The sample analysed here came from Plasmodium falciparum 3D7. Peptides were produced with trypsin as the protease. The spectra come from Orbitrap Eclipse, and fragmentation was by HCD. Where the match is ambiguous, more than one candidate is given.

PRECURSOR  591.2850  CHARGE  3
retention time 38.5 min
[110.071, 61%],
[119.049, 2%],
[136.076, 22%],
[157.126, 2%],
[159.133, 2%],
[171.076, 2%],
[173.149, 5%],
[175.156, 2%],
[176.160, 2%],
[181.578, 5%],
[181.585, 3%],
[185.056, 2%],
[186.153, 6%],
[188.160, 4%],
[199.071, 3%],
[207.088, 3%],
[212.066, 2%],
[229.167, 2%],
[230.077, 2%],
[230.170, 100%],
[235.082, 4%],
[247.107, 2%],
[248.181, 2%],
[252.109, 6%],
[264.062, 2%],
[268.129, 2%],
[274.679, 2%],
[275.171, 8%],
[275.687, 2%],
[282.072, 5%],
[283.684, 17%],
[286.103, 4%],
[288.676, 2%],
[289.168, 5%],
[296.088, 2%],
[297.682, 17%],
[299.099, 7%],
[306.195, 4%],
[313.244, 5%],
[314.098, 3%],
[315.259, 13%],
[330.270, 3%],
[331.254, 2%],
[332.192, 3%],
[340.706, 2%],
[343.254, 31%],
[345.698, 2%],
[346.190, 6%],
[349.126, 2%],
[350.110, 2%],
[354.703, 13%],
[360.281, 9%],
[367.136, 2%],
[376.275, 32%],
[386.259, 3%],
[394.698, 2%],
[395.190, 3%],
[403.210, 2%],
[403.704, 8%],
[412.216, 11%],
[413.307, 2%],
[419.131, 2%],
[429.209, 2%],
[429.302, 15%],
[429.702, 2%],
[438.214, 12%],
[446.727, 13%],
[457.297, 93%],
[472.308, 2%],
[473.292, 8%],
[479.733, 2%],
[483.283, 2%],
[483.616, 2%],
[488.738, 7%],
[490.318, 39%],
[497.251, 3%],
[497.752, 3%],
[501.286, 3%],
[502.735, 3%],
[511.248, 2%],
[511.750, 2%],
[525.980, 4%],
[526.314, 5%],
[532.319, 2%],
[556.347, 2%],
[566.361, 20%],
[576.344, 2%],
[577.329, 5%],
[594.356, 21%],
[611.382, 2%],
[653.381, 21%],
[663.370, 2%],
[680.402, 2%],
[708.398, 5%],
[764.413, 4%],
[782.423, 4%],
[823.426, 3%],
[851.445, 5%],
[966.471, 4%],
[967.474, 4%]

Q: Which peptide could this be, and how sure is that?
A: [TMT6plex]-LNHNDS[Phospho]EYNK[TMT6plex] - near certain

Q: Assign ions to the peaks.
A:
- whole tag, 230.17
- b2, 457.30
- immonium H, 110.07
- y2, 490.32
- y1, 376.28
- b1, 343.25
- immonium Y, 136.08
- b3, 594.36
- y3, 653.38
- a3, 566.36
- b3++, 297.68
- a2, 429.30
- a1, 315.26
- b4++, 354.70
- b6-H3PO4++, 446.73
- b5++, 412.22
- b5-NH3++, 403.70
- y2-NH3, 473.29
- internal-NH, 252.11
- b4-NH3++, 346.19
- b3-NH3, 577.33
- b3-NH3++, 289.17
- b4, 708.40
- y5-H3PO4, 851.45
- y4-H2O, 764.41
- y6-H3PO4 M+1, 967.47
- y4, 782.42
- y6-H3PO4, 966.47
- b5, 823.43
- internal-ND, 230.08
- b7-H3PO4++ M+1, 511.75
- b7-H3PO4++, 511.25
- b3-H2O++, 288.68
- b4-H2O++, 345.70
- internal-HND, 367.14
- b5-H2O++, 403.21
- b3-H2O, 576.34
- a4, 680.40
- y2-H2O, 472.31

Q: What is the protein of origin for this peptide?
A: Uncharacterized protein (PF3D7_0825000, C0H4X7), residues 1484 to 1493.

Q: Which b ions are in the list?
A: b1, b2, b3, b4 and b5.